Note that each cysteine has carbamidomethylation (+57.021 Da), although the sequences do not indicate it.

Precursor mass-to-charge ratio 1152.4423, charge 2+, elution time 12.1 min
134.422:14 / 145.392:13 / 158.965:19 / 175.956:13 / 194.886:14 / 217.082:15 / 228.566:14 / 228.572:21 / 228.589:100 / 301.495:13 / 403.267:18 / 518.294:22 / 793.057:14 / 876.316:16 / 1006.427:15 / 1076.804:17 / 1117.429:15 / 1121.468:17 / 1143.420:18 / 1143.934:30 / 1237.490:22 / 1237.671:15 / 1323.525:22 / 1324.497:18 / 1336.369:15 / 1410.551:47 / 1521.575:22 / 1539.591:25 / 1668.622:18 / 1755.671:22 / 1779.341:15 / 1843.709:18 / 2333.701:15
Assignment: ASESSSSEESSDDDDEEDQKK
How sure: 90%
Mods: none
Monoisotopic mass: 2302.8681 Da
Precursor error: +0.9 ppm
Source protein: Nucleolar and coiled-body phosphoprotein 1 (NOLC1, Q14978)
Observed mass: 2302.870 Da
Residues the ladder does not order: A1-S6, S11-D12, D14-E17, Q19-K21
Fragment assignments:
* 217.082 = internal SE
* 403.267 = y3
* 518.294 = y4
* 876.316 = b9-H2O
* 1006.427 = y8
* 1121.468 = y9
* 1143.420 = prec-H2O^2+
* 1143.934 = prec-NH3^2+
* 1323.525 = y11
* 1410.551 = y12
* 1521.575 = y13-H2O
* 1539.591 = y13
* 1668.622 = y14
* 1755.671 = y15

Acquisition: The analysed material came from Homo sapiens. Enzyme: trypsin. The instrument was Orbitrap Exploris 480, and the fragmentation method was HCD.